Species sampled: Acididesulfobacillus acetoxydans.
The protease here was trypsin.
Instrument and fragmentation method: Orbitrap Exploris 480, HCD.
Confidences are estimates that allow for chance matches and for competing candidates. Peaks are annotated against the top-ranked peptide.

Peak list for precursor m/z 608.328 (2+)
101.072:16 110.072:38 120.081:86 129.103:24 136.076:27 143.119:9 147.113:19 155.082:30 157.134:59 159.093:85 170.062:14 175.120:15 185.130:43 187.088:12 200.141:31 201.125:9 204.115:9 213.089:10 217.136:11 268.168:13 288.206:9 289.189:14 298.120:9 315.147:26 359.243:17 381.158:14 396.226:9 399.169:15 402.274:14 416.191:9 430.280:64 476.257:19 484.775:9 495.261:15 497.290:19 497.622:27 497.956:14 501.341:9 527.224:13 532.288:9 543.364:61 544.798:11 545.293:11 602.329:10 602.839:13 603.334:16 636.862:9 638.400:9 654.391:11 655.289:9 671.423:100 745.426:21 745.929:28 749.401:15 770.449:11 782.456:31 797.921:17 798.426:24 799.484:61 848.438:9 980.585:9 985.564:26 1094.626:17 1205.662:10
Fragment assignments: {"288.206": "y2", "359.243": "y3", "430.280": "y4", "543.364": "y5", "671.423": "y6", "799.484": "y7", "985.564": "y8", "654.391": "y6-NH3", "782.456": "y7-NH3", "484.775": "y8-NH3 2+", "213.089": "b2-H2O", "399.169": "b3-H2O", "527.224": "b4-H2O", "655.289": "b5-H2O", "101.072": "imm Q", "159.093": "imm W"}
Top hit: ETWQQIAARI
Posterior probability: 0.99
Modified residues: none | Calculated mass: 1214.6408 Da | Bond coverage: 7 of 9 | Precursor neutral mass: 1214.641 Da | Residues whose order the peaks leave open: E1-T2, R9-I10
Probable co-eluting peptide: AIFPGIQGGPLMHVIAAK, 3+, precursor 607.35. Ions: y1 147.113, b2 185.130, y3 289.189, y4 402.274, y5 501.341, y6 638.400